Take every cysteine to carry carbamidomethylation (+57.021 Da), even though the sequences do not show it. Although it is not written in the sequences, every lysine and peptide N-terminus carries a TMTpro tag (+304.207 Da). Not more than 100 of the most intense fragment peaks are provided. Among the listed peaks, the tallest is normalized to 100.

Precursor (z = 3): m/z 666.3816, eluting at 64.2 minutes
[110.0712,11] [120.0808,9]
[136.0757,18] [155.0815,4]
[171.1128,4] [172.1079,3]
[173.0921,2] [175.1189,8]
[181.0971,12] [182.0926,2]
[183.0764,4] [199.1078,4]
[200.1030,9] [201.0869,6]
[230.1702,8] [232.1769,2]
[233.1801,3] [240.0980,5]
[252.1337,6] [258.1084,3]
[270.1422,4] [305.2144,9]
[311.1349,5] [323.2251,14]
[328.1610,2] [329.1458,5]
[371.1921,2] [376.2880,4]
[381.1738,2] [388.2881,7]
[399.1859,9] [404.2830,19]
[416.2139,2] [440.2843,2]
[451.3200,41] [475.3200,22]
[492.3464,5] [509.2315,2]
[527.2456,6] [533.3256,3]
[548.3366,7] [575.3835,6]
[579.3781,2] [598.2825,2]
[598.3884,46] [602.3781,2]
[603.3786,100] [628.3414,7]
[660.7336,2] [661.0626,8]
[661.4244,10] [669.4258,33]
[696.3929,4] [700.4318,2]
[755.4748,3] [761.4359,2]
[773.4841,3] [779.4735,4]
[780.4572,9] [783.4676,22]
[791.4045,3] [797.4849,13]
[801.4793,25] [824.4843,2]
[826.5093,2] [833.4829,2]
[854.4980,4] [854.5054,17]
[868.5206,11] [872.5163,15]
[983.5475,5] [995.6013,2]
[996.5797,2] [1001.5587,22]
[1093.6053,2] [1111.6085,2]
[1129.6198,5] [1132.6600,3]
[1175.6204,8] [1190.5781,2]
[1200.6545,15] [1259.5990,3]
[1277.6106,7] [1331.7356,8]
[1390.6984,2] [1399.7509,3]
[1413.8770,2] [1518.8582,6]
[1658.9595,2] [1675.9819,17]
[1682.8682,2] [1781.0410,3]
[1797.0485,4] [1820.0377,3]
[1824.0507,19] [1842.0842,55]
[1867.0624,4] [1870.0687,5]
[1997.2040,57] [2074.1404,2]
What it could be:
  VAQPTAEQAQAFK, probability 99%
Formula: C77[13C]14H147N19[15N]4O26
Calculated monoisotopic mass: 1996.1239 Da
Mass error: -0.5 ppm
Share of listed intensity explained: 59%
Cleavages seen: 12 of 12
Protein: Serine/threonine-protein kinase A-Raf (Araf, P14056)
Species: Rattus norvegicus
Precursor neutral mass: 1996.123 Da
Order not shown by the fragments: none
Annotation:
603.3786  b3
598.3884  y2
451.3200  y1
669.4258  y3
801.4793  b5
783.4676  b5-H2O
1001.5587  b7
475.3200  b2
404.2830  b1
854.5054  b6-H2O
1200.6545  b9
872.5163  b6
797.4849  y4
181.0971  int PT-H2O
868.5206  y5
200.1030  int AQ
780.4572  y4-NH3
120.0808  immonium F
399.1859  int PTAE
305.2144  cleaved tag
575.3835  a3
527.2456  int PTAEQ
201.0869  int AE
240.0980  int EQ-H2O
311.1349  int AEQ-H2O
983.5475  b7-H2O
329.1458  int AEQ
1129.6198  b8
376.2880  a1
155.0815  int TA-H2O
779.4735  y4-H2O
199.1078  int PT
183.0764  int AE-H2O
171.1128  int PT-CO
773.4841  a5
258.1084  int EQ
1399.7509  b11
172.1079  int AQ-CO
996.5797  y6
1111.6085  b8-H2O
173.0921  int TA
598.2825  int PTAEQA
700.4318  b4
328.1610  int QAQ

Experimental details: The material is from Rattus norvegicus. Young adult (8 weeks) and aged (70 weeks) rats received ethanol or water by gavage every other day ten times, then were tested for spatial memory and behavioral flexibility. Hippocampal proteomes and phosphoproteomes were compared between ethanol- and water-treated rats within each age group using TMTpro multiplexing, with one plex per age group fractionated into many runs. Sample conditions: material: hippocampus; time: young adult (8 weeks old at start); tmt mix: ethanol gavage and water gavage rats; fraction: 3. Digestion protease: trypsin. MS used: Q Exactive HF.